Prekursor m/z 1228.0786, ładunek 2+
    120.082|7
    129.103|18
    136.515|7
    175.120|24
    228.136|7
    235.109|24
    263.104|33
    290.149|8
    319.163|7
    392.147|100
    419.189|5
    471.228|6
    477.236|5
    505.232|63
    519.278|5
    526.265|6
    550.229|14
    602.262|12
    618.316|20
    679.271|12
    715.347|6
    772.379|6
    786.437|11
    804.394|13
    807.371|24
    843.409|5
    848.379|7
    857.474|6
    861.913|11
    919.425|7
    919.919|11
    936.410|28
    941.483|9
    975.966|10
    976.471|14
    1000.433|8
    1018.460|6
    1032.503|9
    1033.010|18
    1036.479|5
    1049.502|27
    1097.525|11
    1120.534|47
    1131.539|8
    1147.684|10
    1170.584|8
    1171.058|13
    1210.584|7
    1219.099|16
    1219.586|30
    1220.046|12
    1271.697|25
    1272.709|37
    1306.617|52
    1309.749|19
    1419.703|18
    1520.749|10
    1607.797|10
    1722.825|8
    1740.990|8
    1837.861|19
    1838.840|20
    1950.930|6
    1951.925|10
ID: DFELIDDSTLWALEKEMEDR
Conf.: 0.99
Elemental formula: C107H163N25O39S
Monoisotopic mass: 2454.1261 Da
Mass error: +6.7 ppm
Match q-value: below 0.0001
Species: Methanococcus maripaludis
Stretches of unproven order: none
Peaks accounted for:
    120.082|7 imm(F)
    129.103|18 ?
    136.515|7 ?
    175.120|24 y1
    228.136|7 ?
    235.109|24 a2
    263.104|33 b2
    290.149|8 y2
    319.163|7 ?
    392.147|100 b3
    419.189|5 y3
    471.228|6 ?
    477.236|5 a4
    505.232|63 b4
    519.278|5 ?
    526.265|6 ?
    550.229|14 y4
    602.262|12 ?
    618.316|20 b5
    679.271|12 y5
    715.347|6 b6-H2O
    772.379|6 ?
    786.437|11 ?
    804.394|13 y13 2+
    807.371|24 y6
    843.409|5 ?
    848.379|7 b7
    857.474|6 ?
    861.913|11 y14 2+
    919.425|7 y15 2+
    919.919|11 y15 2+ M+1
    936.410|28 y7
    941.483|9 ?
    975.966|10 y16 2+
    976.471|14 y16 2+ M+1
    1000.433|8 ?
    1018.460|6 b9-H2O
    1032.503|9 y17 2+
    1033.010|18 y17 2+ M+1
    1036.479|5 ?
    1049.502|27 y8
    1097.525|11 ?
    1120.534|47 y9
    1131.539|8 b10-H2O
    1147.684|10 ?
    1170.584|8 y19 2+
    1171.058|13 ?
    1210.584|7 ?
    1219.099|16 ?
    1219.586|30 p-NH3 2+
    1220.046|12 ?
    1271.697|25 ?
    1272.709|37 ?
    1306.617|52 y10
    1309.749|19 ?
    1419.703|18 y11
    1520.749|10 y12
    1607.797|10 y13
    1722.825|8 y14
    1740.990|8 ?
    1837.861|19 y15
    1838.840|20 ?
    1950.930|6 y16
    1951.925|10 y16 M+1

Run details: Species listed for the study: Nitratidesulfovibrio vulgaris str. Hildenborough and Methanococcus maripaludis S2. The sample: material: whole cells; medium: CCMA medium, anaerobic, 37 °C; time: stationary phase. For digestion, trypsin was used. Instrument and fragmentation method: Orbitrap Exploris 480, HCD.